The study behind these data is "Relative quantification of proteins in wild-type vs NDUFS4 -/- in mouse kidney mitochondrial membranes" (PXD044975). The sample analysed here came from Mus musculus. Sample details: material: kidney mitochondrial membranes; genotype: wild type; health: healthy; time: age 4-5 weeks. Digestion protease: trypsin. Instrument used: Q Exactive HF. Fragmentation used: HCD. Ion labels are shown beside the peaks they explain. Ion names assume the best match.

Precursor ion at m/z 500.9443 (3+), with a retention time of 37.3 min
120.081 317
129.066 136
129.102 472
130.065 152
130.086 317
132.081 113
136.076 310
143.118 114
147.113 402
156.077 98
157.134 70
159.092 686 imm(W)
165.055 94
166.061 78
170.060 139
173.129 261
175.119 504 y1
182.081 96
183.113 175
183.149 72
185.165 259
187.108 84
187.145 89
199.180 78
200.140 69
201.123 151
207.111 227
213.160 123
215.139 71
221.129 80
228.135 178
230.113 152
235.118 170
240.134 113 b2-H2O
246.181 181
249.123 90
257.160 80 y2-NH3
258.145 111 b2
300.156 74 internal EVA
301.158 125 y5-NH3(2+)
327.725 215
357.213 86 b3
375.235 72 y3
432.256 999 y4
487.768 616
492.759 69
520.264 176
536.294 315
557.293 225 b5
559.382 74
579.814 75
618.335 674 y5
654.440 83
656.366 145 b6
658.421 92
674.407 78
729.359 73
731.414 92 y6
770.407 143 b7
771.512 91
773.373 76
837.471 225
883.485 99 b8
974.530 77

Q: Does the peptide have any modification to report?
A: The answer is no.

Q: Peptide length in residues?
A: The peptide has 13 residues.

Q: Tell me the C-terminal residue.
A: It is arginine (R).

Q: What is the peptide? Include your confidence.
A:
1) KEVAEVNLWGTVR (99%)

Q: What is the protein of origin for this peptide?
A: D-beta-hydroxybutyrate dehydrogenase, mitochondrial (Bdh1, Q80XN0), residues 162 to 174.

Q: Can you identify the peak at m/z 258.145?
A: The ion observed at m/z 258.145 is b2. It represents the first 2 residues (KE), charge 1+.

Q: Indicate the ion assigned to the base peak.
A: Identity of m/z 432.256: y4 - the last 4 residues (GTVR), charge 1+.

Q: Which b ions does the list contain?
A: b2, b3, b5, b6, b7 and b8.